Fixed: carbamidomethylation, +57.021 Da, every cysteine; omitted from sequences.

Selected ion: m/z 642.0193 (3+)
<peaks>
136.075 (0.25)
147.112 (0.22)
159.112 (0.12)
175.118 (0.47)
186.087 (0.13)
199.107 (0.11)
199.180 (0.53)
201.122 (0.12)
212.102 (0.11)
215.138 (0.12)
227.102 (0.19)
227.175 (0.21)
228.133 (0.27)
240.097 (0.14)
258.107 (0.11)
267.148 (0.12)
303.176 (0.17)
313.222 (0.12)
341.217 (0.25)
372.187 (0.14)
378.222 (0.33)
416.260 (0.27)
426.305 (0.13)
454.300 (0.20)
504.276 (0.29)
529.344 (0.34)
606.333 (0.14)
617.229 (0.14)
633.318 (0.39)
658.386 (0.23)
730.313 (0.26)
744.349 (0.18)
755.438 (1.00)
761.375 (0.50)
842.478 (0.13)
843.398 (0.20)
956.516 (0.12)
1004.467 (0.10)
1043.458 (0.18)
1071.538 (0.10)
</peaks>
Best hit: LIGGLLGQTDNSPEIIQR
Chance of being right: 0.35
Other candidates: LLGGLLGQTDNSPELIQR (0.30); LLGGLLGQTDNSPEIIQR (0.30)
The sequence fits with Ile and with Leu.
Neutral mass: 1923.036 Da
Interpreted peaks (best match): 175.118 y1, 186.087 int GQ, 199.107 int PE-CO, 199.180 a2, 227.102 int PE, 227.175 b2, 228.133 int IGG, 303.176 y2, 313.222 a4, 341.217 b4, 378.222 y6++, 416.260 y3, 426.305 a5, 454.300 b5, 529.344 y4, 658.386 y5, 755.438 y6, 842.478 y7, 956.516 y8, 1071.538 y9

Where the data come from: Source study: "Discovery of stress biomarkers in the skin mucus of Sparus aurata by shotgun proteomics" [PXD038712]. In terms of species, the sample is from Sparus aurata. Sample details: material: skin mucus; treatment: hypoxia. The peptides come from proteins digested with trypsin. Note that the instrument was Q Exactive.